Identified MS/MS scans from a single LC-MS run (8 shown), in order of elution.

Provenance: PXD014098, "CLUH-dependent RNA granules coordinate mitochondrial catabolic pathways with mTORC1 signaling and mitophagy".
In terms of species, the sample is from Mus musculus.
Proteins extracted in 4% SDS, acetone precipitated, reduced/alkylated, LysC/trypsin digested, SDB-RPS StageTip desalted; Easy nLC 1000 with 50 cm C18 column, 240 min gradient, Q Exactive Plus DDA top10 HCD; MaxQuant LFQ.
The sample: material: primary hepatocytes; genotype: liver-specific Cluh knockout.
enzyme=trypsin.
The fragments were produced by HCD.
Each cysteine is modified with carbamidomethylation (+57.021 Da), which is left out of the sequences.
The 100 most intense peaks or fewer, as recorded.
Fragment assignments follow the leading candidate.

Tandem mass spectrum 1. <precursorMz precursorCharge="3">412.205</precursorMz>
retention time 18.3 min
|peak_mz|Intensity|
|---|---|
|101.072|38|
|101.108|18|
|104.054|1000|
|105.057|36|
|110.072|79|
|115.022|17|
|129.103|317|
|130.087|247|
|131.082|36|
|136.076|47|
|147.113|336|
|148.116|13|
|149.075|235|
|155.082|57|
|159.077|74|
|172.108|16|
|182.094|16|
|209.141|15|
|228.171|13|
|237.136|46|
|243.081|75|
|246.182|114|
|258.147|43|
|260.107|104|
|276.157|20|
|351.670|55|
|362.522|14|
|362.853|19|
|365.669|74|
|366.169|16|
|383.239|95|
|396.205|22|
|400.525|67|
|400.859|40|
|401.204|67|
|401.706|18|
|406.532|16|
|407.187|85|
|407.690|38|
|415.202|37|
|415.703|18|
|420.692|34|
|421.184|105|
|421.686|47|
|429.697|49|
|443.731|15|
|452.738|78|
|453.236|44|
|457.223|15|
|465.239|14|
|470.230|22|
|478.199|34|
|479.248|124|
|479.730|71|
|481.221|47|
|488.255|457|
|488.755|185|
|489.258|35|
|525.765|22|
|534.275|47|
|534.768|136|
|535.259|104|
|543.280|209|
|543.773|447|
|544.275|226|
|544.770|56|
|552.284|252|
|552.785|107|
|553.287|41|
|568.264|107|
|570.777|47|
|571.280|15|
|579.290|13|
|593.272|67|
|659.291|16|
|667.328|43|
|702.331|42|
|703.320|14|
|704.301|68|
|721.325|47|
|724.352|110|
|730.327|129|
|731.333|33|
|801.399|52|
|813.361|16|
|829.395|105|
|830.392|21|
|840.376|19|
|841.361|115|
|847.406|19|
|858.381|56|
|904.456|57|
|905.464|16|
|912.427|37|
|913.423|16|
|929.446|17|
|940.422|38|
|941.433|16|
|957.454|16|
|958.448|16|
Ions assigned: 101.072 [imm Q], 101.108 [imm K], 104.054 [imm M], 105.057 [imm M isotope], 110.072 [imm H], 129.103 [y1-H2O+], 130.087 [y1-NH3+], 136.076 [imm Y], 147.113 [y1+], 148.116 [y1+ isotope], 209.141 [internal HV-CO], 228.171 [y2-H2O+], 237.136 [internal HV], 243.081 [b2-NH3+], 246.182 [y2+], 260.107 [b2+], 383.239 [y3+], 406.532 [p-NH3+++], 443.731 [y7-H2O++], 452.738 [y7++], 453.236 [y7++ isotope], 479.248 [y8-H2O++], 488.255 [y8++], 488.755 [y8++ isotope], 489.258 [y8++ 2nd isotope], 543.280 [y9-H2O++], 543.773 [y9-NH3++], 544.275 [y9-NH3++ isotope], 552.284 [y9++], 552.785 [y9++ isotope], 553.287 [y9++ 2nd isotope]
Candidate: MQASYRDHVK
Reliability: confident, 99%
Formula: C52H83N17O16S; Calculated monoisotopic mass: 1233.5924 Da; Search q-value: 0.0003; Protein: Ribosome-binding protein 1 (Rrbp1, Q99PL5)
Further peaks fit a co-eluting peptide: TGVYEEK/2 at m/z 413.20, with 159.077 [b2+], 258.147 [b3+], 276.157 [y2+], 568.264 [y4+], 667.328 [y5+], 724.352 [y6+]

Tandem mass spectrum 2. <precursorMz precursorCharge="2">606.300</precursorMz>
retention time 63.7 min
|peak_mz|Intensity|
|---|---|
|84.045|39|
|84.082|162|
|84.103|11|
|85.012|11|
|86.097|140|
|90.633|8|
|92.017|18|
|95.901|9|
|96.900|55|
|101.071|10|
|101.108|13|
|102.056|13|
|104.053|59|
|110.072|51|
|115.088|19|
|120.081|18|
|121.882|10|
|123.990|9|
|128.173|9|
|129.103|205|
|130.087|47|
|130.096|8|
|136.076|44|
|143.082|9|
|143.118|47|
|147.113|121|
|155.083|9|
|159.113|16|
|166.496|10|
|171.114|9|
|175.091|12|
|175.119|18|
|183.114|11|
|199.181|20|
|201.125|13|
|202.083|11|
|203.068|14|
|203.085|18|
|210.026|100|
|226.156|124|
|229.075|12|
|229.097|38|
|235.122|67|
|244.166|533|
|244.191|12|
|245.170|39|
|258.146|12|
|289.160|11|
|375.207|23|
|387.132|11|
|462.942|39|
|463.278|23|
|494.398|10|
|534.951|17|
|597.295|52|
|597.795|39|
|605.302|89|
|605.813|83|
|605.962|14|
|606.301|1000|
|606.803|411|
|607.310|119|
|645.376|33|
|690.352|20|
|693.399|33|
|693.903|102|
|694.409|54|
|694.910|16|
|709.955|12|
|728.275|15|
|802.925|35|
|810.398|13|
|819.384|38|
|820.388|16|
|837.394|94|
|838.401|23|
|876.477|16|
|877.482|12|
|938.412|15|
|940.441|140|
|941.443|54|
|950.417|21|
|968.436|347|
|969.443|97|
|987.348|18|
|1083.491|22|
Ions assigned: 84.045 [imm E-H2O], 84.082 [imm K-NH3], 101.108 [imm K], 102.056 [imm E], 104.053 [imm M], 129.103 [y1-H2O+], 130.087 [y1-NH3+], 136.076 [imm Y], 147.113 [y1+], 175.091 [a2+], 203.085 [b2+], 226.156 [y2-H2O+], 244.166 [y2+], 245.170 [y2+ isotope], 375.207 [y3+], 597.295 [p-H2O++], 597.795 [p-H2O++ isotope], 606.301 [p++], 606.803 [p++ isotope], 607.310 [p++ 2nd isotope], 819.384 [b7-H2O+], 820.388 [b7-H2O+ isotope], 837.394 [b7+], 838.401 [b7+ isotope], 940.441 [a8+], 941.443 [a8+ isotope], 950.417 [b8-H2O+], 968.436 [b8+], 969.443 [b8+ isotope]
Candidate: AMERYVSMPK
Reliability: probable, 90%
Formula: C52H86N14O15S2; Calculated monoisotopic mass: 1210.5839 Da; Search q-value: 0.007; Protein: All-trans-retinol 13,14-reductase (Retsat, Q64FW2)

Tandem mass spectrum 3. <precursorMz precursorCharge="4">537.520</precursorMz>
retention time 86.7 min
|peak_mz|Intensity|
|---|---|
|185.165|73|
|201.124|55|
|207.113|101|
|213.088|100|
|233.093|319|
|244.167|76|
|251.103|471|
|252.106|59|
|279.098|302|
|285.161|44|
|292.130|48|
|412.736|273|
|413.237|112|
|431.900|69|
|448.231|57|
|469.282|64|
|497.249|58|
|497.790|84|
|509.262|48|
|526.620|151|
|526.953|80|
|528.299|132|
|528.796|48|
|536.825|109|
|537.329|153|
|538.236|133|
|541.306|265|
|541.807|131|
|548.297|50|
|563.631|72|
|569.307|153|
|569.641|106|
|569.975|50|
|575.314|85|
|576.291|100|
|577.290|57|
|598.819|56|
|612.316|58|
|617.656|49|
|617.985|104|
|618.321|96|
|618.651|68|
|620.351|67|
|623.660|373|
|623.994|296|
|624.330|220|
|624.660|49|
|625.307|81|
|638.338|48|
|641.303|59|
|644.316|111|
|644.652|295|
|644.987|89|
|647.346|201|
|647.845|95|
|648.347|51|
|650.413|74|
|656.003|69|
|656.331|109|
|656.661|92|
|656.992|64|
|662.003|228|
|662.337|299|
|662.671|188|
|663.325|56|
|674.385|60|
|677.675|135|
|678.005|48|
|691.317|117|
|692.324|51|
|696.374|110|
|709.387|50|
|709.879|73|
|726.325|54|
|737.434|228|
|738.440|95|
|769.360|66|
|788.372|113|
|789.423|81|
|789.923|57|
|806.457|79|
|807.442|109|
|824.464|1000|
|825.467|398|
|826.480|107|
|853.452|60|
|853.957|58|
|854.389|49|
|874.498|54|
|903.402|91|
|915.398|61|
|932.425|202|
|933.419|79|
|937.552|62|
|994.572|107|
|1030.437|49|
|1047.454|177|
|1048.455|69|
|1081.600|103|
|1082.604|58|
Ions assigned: 201.124 [internal IS], 213.088 [internal PD], 251.103 [a2+], 252.106 [a2+ isotope], 279.098 [b2+], 292.130 [internal YQ], 412.736 [y7++], 413.237 [y7++ isotope], 431.900 [y12+++], 448.231 [internal YQR], 469.282 [y8++], 497.249 [internal RQPD], 497.790 [y9++], 526.620 [y14+++], 526.953 [y14+++ isotope], 541.306 [y10++], 541.807 [y10++ isotope], 569.307 [y15+++], 569.641 [y15+++ isotope], 569.975 [y15+++ 2nd isotope], 576.291 [internal YQRQ], 577.290 [internal YQRQ isotope], 598.819 [y11++], 623.660 [y16+++], 623.994 [y16+++ isotope], 624.330 [y16+++ 2nd isotope], 624.660 [y16+++ 3rd isotope], 638.338 [y12-H2O++], 647.346 [y12++], 647.845 [y12++ isotope], 648.347 [y12++ 2nd isotope], 662.003 [y17+++], 662.337 [y17+++ isotope], 662.671 [y17+++ 2nd isotope], 726.325 [b5+], 737.434 [y6+], 738.440 [y6+ isotope], 789.423 [y14++], 789.923 [y14++ isotope], 806.457 [y7-H2O+], 807.442 [y7-NH3+], 824.464 [y7+], 825.467 [y7+ isotope], 853.452 [y15++], 853.957 [y15++ isotope], 854.389 [b6+], 937.552 [y8+], 994.572 [y9+], 1081.600 [y10+], 1082.604 [y10+ isotope]
Candidate: YDYQRQPDSGISSIRSFK
Reliability: confident, 99%
Formula: C94H143N27O31; Calculated monoisotopic mass: 2146.0443 Da; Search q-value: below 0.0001; Protein: Dolichyl-diphosphooligosaccharide--protein glycosyltransferase subunit 1 (Rpn1, Q91YQ5)

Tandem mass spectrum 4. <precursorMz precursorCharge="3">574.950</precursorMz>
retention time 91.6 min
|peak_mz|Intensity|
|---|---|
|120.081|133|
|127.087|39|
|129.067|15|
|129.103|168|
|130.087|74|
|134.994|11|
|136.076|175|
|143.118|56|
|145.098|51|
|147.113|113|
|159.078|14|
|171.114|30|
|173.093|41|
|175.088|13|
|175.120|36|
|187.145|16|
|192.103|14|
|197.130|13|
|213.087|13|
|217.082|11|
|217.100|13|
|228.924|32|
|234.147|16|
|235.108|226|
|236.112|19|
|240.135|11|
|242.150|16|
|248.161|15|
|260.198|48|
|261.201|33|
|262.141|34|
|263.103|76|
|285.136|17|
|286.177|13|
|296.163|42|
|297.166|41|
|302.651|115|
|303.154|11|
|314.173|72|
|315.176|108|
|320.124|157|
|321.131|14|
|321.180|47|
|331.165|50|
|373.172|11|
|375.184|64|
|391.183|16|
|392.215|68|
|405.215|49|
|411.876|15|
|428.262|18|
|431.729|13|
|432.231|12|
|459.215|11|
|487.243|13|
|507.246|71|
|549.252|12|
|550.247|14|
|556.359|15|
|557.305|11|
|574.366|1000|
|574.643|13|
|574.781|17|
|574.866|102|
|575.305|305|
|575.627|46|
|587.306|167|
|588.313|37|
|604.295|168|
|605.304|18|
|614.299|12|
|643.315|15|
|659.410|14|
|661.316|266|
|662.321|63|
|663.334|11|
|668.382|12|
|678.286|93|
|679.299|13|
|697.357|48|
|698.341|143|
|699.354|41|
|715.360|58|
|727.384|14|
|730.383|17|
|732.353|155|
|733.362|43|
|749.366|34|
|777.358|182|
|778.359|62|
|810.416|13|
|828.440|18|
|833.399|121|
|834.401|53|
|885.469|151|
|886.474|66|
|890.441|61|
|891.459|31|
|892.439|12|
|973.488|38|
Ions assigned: 120.081 [imm F], 129.067 [internal AG], 129.103 [y1-H2O+], 130.087 [y1-NH3+], 136.076 [imm Y], 145.098 [internal TA-CO], 147.113 [y1+], 159.078 [internal AS], 173.093 [internal TA], 213.087 [internal PD], 234.147 [y2+], 285.136 [internal FH], 286.177 [internal ITA], 302.651 [y6++], 303.154 [y6++ isotope], 321.180 [y3+], 331.165 [y7++], 375.184 [y4-NH3+], 392.215 [y4+], 487.243 [b8-H2O++], 507.246 [y5+], 549.252 [b4+], 604.295 [y6+], 605.304 [y6+ isotope], 643.315 [y7-H2O+], 661.316 [y7+], 662.321 [y7+ isotope], 678.286 [b5+], 732.353 [y8+], 733.362 [y8+ isotope], 749.366 [a6+], 777.358 [b6+], 778.359 [b6+ isotope], 833.399 [y9+], 834.401 [y9+ isotope], 890.441 [b7+], 973.488 [b8-H2O+]
Candidate: YTFHEVITAGPDASSK
Reliability: confident, 99%
Formula: C77H115N19O26; Calculated monoisotopic mass: 1721.8261 Da; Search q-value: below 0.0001; Protein: Bifunctional heparan sulfate N-deacetylase/N-sulfotransferase 1 (Ndst1, Q3UHN9)

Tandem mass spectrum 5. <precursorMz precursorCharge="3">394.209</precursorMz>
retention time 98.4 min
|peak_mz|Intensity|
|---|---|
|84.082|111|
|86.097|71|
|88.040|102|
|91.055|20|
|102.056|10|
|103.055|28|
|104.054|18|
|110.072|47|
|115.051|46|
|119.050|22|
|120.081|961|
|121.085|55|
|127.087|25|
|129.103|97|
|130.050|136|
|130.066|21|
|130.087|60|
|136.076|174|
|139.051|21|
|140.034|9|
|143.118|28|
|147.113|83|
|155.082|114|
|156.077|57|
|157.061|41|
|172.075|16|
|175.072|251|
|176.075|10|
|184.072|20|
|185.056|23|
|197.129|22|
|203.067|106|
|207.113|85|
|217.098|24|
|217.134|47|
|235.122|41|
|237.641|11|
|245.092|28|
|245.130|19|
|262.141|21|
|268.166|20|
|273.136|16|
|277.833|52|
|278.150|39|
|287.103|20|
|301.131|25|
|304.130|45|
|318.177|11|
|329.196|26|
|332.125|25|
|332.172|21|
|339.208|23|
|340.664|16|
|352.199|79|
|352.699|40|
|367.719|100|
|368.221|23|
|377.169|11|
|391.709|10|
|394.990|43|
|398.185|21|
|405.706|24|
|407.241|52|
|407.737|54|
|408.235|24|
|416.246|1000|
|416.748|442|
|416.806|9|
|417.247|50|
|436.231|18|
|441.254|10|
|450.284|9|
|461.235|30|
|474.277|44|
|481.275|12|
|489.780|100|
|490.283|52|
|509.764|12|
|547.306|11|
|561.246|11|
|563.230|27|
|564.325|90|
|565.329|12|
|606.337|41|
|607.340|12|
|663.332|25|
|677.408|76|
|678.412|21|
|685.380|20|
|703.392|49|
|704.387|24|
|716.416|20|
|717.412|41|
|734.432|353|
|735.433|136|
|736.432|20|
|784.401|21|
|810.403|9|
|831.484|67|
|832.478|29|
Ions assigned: 84.082 [imm K-NH3], 86.097 [imm L/I], 88.040 [a1+], 120.081 [imm F], 121.085 [imm F isotope], 127.087 [internal PG-CO], 129.103 [y1-H2O+], 130.087 [y1-NH3+], 147.113 [y1+], 155.082 [internal PG], 175.072 [a2+], 176.075 [a2+ isotope], 185.056 [b2-H2O+], 203.067 [b2+], 217.134 [y3-NH3++], 245.130 [internal FP], 268.166 [internal PGL], 277.833 [y7+++], 332.125 [b3-H2O+], 339.208 [y5++], 367.719 [y6++], 368.221 [y6++ isotope], 416.246 [y7++], 416.748 [y7++ isotope], 417.247 [y7++ 2nd isotope], 441.254 [internal GLNR], 450.284 [y3+], 489.780 [y8++], 490.283 [y8++ isotope], 564.325 [y4+], 565.329 [y4+ isotope], 677.408 [y5+], 678.412 [y5+ isotope], 685.380 [internal PGLNRF], 717.412 [y6-NH3+], 734.432 [y6+], 735.433 [y6+ isotope], 736.432 [y6+ 2nd isotope], 831.484 [y7+]
Candidate: DSFPGLNRFK
Reliability: confident, 99%
Formula: C54H81N15O15; Calculated monoisotopic mass: 1179.6037 Da; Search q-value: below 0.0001; Protein: Flavin-containing monooxygenase 3 (Fmo3, P97501)

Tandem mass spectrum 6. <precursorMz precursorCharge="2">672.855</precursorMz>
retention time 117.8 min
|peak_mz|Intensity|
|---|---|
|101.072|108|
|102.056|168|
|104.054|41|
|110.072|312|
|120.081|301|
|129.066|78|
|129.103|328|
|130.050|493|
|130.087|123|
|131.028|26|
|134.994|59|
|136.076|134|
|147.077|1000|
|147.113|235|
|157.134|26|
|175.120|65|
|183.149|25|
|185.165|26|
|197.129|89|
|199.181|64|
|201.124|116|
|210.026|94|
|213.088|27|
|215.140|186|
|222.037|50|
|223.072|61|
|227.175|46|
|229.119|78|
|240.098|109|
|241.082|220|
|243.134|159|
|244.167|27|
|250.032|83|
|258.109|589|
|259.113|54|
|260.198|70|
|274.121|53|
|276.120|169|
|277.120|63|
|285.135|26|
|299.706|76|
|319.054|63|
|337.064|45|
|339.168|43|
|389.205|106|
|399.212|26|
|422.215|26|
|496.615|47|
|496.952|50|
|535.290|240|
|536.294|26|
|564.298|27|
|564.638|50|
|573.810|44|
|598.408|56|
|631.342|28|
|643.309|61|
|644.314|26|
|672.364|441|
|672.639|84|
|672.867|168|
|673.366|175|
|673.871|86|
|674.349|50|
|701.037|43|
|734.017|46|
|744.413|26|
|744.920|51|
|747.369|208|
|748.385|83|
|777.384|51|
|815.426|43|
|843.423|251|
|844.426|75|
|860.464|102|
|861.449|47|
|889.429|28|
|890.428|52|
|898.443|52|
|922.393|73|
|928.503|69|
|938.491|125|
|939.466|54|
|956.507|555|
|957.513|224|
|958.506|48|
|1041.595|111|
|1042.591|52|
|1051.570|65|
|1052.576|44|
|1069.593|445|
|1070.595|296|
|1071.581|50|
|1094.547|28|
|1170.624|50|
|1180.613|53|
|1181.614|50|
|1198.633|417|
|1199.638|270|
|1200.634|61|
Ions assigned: 101.072 [imm Q], 102.056 [a1+], 129.066 [y1-H2O+], 130.050 [y1-NH3+], 147.077 [y1+], 199.181 [internal IL-CO], 201.124 [internal TV], 215.140 [internal EL-CO], 227.175 [internal IL], 243.134 [internal EL], 258.109 [y2-H2O+], 259.113 [y2-H2O+ isotope], 276.120 [y2+], 277.120 [y2+ isotope], 389.205 [y3+], 422.215 [b7++], 643.309 [b5+], 644.314 [b5+ isotope], 815.426 [a7+], 843.423 [b7+], 844.426 [b7+ isotope], 938.491 [b8-H2O+], 956.507 [b8+], 957.513 [b8+ isotope], 1041.595 [a9+], 1042.591 [a9+ isotope], 1069.593 [b9+], 1070.595 [b9+ isotope], 1198.633 [b10+], 1199.638 [b10+ isotope], 1200.634 [b10+ 2nd isotope]
Candidate: EDELRTVILEQ
Reliability: probable, 95%
Formula: C57H97N15O22; Calculated monoisotopic mass: 1343.6933 Da; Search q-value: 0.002; Protein: NAD kinase 2, mitochondrial (Nadk2, Q8C5H8)

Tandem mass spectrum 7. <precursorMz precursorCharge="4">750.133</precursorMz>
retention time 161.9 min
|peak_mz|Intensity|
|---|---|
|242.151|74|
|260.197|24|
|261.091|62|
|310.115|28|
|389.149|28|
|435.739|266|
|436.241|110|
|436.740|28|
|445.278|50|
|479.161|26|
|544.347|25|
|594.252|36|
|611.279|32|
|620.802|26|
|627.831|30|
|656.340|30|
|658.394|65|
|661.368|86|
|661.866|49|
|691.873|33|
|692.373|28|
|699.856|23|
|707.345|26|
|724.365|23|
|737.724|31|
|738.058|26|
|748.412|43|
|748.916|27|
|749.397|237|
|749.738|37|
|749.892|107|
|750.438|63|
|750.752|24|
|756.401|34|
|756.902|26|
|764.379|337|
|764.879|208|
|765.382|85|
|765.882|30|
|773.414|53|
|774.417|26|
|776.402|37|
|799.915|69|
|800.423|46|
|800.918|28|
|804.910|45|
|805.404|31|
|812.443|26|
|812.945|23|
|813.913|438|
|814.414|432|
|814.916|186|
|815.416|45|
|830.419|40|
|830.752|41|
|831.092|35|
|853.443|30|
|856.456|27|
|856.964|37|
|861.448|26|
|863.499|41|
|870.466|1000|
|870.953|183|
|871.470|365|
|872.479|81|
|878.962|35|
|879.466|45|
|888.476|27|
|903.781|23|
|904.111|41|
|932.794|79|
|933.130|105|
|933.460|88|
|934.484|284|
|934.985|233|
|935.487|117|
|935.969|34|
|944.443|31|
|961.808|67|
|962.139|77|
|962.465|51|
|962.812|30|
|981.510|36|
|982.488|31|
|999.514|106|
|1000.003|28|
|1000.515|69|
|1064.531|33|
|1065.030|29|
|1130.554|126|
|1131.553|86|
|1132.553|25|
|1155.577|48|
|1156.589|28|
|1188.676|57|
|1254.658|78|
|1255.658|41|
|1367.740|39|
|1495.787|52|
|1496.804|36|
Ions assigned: 242.151 [internal LQ], 260.197 [y2+], 261.091 [internal ME], 389.149 [internal QME], 435.739 [y8++], 436.241 [y8++ isotope], 436.740 [y8++ 2nd isotope], 445.278 [y4+], 544.347 [y5+], 611.279 [internal PDNVNA], 620.802 [y11-H2O++], 656.340 [b11++], 658.394 [y6+], 699.856 [b12++], 764.379 [b13++], 764.879 [b13++ isotope], 765.382 [b13++ 2nd isotope], 765.882 [b13++ 3rd isotope], 773.414 [y7+], 774.417 [y7+ isotope], 804.910 [b14-H2O++], 805.404 [b14-H2O++ isotope], 813.913 [b14++], 814.414 [b14++ isotope], 814.916 [b14++ 2nd isotope], 815.416 [b14++ 3rd isotope], 853.443 [y8-NH3+], 861.448 [b15-H2O++], 870.466 [y8+], 871.470 [y8+ isotope], 872.479 [y8+ 2nd isotope], 934.484 [b16++], 934.985 [b16++ isotope], 935.487 [b16++ 2nd isotope], 981.510 [y9-H2O+], 982.488 [y9-NH3+], 999.514 [y9+], 1000.515 [y9+ isotope], 1064.531 [b18++], 1065.030 [b18++ isotope], 1130.554 [y10+], 1131.553 [y10+ isotope], 1132.553 [y10+ 2nd isotope]
Candidate: DEKPVEAIRICSEVLQMEPDNVNALK
Reliability: confident, 99%
Formula: C127H213N35O44S2; Calculated monoisotopic mass: 2996.4947 Da; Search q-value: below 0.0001; Protein: DnaJ homolog subfamily C member 3 (Dnajc3, Q91YW3)

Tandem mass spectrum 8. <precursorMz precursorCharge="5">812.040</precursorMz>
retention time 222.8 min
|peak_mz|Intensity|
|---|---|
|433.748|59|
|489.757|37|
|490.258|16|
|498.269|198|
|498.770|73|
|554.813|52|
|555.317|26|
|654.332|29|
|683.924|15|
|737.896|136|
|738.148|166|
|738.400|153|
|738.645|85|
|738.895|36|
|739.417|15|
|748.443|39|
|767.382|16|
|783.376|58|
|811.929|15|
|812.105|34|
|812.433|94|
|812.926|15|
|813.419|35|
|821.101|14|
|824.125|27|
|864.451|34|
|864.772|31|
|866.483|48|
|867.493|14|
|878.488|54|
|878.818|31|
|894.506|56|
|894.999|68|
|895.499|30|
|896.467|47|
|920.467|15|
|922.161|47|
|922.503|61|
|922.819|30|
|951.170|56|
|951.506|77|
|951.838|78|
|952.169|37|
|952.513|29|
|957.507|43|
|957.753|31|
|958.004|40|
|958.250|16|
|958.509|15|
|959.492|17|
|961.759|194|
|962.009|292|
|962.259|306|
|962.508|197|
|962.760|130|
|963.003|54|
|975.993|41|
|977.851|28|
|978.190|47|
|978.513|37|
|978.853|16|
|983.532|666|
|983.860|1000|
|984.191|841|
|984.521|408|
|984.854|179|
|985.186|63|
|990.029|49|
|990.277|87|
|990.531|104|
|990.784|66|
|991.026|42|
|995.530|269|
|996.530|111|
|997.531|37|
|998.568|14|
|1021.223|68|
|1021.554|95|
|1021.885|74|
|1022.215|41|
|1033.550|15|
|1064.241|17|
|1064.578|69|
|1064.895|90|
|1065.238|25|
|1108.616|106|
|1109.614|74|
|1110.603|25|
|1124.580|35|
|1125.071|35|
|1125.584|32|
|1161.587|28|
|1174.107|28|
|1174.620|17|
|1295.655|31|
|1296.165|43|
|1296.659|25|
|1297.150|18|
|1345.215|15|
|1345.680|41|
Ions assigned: 433.748 [b8++], 489.757 [b9-NH3++], 490.258 [b9-NH3++ isotope], 498.269 [b9++], 498.770 [b9++ isotope], 554.813 [b10++], 555.317 [b10++ isotope], 683.924 [y12++], 748.443 [y13++], 824.125 [y21+++], 866.483 [b8+], 867.493 [b8+ isotope], 878.488 [y22+++], 878.818 [y22+++ isotope], 894.506 [y15++], 922.161 [y23+++], 922.503 [y23+++ isotope], 951.170 [y24+++], 951.506 [y24+++ isotope], 951.838 [y24+++ 2nd isotope], 952.169 [y24+++ 3rd isotope], 983.532 [y25+++], 983.860 [y25+++ isotope], 984.191 [y25+++ 2nd isotope], 984.521 [y25+++ 3rd isotope], 995.530 [b9+], 996.530 [b9+ isotope], 997.531 [b9+ 2nd isotope], 1021.223 [y26+++], 1021.554 [y26+++ isotope], 1021.885 [y26+++ 2nd isotope], 1022.215 [y26+++ 3rd isotope], 1064.241 [y27+++], 1108.616 [b10+], 1109.614 [b10+ isotope], 1345.680 [b23++]
Candidate: VLSRPNAQELPSMYQRLGLDYEERVLPSIVNEVLK
Reliability: probable, 90%
Formula: C180H295N49O55S; Calculated monoisotopic mass: 4055.1514 Da; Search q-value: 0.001; Protein: Prohibitin-2 (Phb2, O35129)